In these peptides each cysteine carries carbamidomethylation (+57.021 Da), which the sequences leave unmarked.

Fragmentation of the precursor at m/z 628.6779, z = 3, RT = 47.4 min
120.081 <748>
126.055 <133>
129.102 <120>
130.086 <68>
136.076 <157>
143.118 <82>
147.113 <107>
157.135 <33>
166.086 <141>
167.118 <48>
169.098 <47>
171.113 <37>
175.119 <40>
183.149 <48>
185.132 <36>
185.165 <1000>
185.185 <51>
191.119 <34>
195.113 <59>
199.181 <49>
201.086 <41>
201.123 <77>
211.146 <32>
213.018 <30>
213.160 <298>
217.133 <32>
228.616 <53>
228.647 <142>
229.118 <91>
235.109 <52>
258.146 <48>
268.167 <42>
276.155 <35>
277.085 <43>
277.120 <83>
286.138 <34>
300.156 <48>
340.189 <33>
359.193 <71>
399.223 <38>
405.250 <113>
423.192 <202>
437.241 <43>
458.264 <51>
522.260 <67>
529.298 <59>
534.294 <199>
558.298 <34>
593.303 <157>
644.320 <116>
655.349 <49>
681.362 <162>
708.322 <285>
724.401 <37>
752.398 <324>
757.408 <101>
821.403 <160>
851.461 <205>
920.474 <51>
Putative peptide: LVPPPLEFAVLDAVM[Oxidation]EK (confidence 99%)
Modifications: oxidation on M15; Elemental formula: C88H142N18O25S; Monoisotopic mass: 1883.0114 Da; Precursor mass error: +0.2 ppm; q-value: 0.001
Interpreted peaks:
120.081 <748> imm(F)
126.055 <133> ?
129.102 <120> y(1)-H2O
130.086 <68> y(1)-NH3
136.076 <157> ?
143.118 <82> AV-CO internal
147.113 <107> y(1)
157.135 <33> ?
166.086 <141> ?
167.118 <48> PP-CO internal
169.098 <47> ?
171.113 <37> AV internal
175.119 <40> ?
183.149 <48> PL-CO internal
185.132 <36> ?
185.165 <1000> a(2)
185.185 <51> ?
191.119 <34> ?
195.113 <59> PP internal
199.181 <49> ?
201.086 <41> ?
201.123 <77> LD-CO internal
211.146 <32> PL internal
213.018 <30> ?
213.160 <298> b(2)
217.133 <32> ?
228.616 <53> ?
228.647 <142> ?
229.118 <91> LD internal
235.109 <52> ?
258.146 <48> y(2)-H2O
268.167 <42> ?
276.155 <35> y(2)
277.085 <43> M[Oxidation]E internal
277.120 <83> EF internal
286.138 <34> DAV internal
300.156 <48> LDA internal
340.189 <33> PLE internal
359.193 <71> y(3)-CH4SO
399.223 <38> AVLD internal
405.250 <113> PPPL internal
423.192 <202> y(3)
437.241 <43> PPLE internal
458.264 <51> y(4)-CH4SO
522.260 <67> y(4)
529.298 <59> y(5)-CH4SO
534.294 <199> PPPLE internal
558.298 <34> ?
593.303 <157> y(5)
644.320 <116> ?
655.349 <49> PPLEFA internal
681.362 <162> PPPLEF internal
708.322 <285> y(6)
724.401 <37> ?
752.398 <324> ?
757.408 <101> y(7)-CH4SO
821.403 <160> y(7)
851.461 <205> ?
920.474 <51> y(8)

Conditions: Protein digestion was performed with trypsin. Spectra were recorded on Q Exactive HF using HCD fragmentation.